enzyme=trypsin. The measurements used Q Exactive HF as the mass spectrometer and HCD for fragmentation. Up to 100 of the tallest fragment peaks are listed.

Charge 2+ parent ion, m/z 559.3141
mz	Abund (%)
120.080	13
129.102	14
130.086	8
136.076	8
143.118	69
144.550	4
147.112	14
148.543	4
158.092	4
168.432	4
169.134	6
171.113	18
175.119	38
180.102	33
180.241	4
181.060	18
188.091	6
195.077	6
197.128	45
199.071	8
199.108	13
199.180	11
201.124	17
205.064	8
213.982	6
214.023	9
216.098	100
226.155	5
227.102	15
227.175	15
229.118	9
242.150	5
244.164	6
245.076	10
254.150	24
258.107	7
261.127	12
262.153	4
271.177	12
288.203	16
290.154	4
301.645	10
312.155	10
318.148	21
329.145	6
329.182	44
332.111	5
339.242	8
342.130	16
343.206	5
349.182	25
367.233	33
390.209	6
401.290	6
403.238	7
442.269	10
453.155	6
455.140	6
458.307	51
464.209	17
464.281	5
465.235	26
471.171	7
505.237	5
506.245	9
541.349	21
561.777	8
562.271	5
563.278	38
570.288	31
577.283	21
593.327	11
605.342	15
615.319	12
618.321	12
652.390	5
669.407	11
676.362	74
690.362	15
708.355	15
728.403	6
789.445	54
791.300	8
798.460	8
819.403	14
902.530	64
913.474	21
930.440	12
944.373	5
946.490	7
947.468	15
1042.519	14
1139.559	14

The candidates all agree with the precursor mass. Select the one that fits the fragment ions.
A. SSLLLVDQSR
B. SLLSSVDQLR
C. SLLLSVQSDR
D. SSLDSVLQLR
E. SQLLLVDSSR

Candidate E: SQLLLVDSSR. How many b and y ions match? 4 for A, 3 for B, 3 for C, 2 for D and 11 for E.

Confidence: almost certain, 99%
Matched peaks: y1 (175.12); y2 (262.15); y3 (349.18); y4 (464.21); y5 (563.28); y6 (676.36); y7 (789.45); y8 (902.53); b2 (216.10); b3 (329.18); b4 (442.27); y1-17 (158.09); b2-17 (199.07); b3-17 (312.16)